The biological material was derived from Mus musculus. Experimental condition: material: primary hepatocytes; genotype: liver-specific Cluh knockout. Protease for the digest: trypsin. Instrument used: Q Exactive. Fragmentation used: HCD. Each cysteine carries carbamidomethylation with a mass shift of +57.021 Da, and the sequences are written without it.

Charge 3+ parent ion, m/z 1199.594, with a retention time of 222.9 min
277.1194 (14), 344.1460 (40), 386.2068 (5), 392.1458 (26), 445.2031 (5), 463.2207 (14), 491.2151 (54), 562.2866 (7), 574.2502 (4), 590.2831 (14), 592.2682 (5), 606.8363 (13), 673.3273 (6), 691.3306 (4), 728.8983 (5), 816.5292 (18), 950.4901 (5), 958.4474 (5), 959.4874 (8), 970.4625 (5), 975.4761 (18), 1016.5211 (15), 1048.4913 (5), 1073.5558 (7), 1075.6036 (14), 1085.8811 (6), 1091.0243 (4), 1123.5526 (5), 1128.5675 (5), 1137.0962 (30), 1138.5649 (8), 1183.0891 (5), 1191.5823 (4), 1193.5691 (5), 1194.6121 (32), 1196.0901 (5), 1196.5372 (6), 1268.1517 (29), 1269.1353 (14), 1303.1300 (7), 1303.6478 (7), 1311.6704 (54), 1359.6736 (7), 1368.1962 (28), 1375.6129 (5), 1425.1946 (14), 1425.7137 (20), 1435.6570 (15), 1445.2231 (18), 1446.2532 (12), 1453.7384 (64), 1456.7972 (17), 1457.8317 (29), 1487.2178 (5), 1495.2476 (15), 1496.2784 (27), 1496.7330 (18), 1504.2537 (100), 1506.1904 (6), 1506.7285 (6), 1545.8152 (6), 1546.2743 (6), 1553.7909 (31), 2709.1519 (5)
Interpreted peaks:
- 816.5292: y7
- 1075.6036: y10
- 606.8363: y11^2
- 1456.7972: y13
- 728.8983: y13^2
- 959.4874: y17^2
- 1016.5211: y18^2
- 1137.0962: y20^2
- 1194.6121: y21^2
- 1268.1517: y22^2
- 1311.6704: y23^2
- 1368.1962: y24^2
- 1425.1946: y25^2
- 1453.7384: y26^2
- 1504.2537: y27^2
- 1553.7909: y28^2
- 344.1460: b3
- 491.2151: b4
- 590.2831: b5
- 691.3306: b6
- 975.4761: b9
- 950.4901: y17-H2O^2
- 1128.5675: y20-NH3^2
- 1303.1300: y23-NH3^2
- 1359.6736: y24-NH3^2
- 1445.2231: y26-NH3^2
- 1495.2476: y27-H2O^2
- 673.3273: b6-H2O
- 958.4474: b9-NH3
- 1191.5823: b11-H2O
- 1435.6570: b13-NH3
- 463.2207: a4
- 562.2866: a5
- 1193.5691: p-H2O^3
- 277.1194: EF internal
- 386.2068: TGNL internal
- 392.1458: DEF internal
Top hit: VDEFVTGNLSFDQINQAFDLMHSGDSIRTVLK
Reliability: high, 99%
Calculated monoisotopic mass: 3595.7617 Da
Explained intensity: 76%
Cleavages seen: 16 of 31
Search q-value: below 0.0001
Protein match: Alcohol dehydrogenase class-3 (Adh5, P28474)
Species: Mus musculus
Precursor neutral mass: 3595.760 Da
Order taken from the database: V1-E3, Q13-I14, Q16-D19, L20-M21, S23-D25, S26-K32